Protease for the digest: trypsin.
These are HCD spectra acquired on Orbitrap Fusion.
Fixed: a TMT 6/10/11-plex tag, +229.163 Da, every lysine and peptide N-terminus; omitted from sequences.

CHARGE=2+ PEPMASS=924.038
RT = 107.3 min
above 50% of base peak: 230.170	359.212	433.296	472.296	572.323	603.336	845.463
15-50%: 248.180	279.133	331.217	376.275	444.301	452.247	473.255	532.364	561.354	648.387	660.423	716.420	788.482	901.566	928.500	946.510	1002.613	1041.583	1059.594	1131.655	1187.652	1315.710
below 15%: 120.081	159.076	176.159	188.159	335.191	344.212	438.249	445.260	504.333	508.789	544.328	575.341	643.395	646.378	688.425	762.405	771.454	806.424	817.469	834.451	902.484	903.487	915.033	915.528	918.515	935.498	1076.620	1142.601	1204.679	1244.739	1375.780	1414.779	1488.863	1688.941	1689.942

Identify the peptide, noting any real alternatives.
{"ELMLETLQQVGK": "99%"}

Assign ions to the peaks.
y1: 376.275
y2: 433.296
y3: 532.364
y4: 660.423
y5: 788.482
y6: 901.566
y7: 1002.613
y8: 1131.655
y9: 1244.739
y10: 1375.780
y11: 1488.863
b1: 359.212
b2: 472.296
b3: 603.336
b4: 716.420
b5: 845.463
b6: 946.510
b7: 1059.594
b8: 1187.652
b9: 1315.710
b10: 1414.779
y4-NH3: 643.395
y5-NH3: 771.454
b6-H2O: 928.500
b7-H2O: 1041.583
a1: 331.217
a2: 444.301
a3: 575.341
a4: 688.425
a5: 817.469
a6: 918.515
p-H2O++: 915.033
p-NH3++: 915.528
intact tag: 230.170

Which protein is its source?
Msr-110, isoform C (Msr-110, Q8IQ63), residues 104 to 115.

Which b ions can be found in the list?
b1, b2, b3, b4, b5, b6, b7, b8, b9 and b10.

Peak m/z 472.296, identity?
The peak at m/z 472.296 is b2: the first 2 residues (EL), charge 1+.

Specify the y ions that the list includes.
y1, y2, y3, y4, y5, y6, y7, y8, y9, y10 and y11.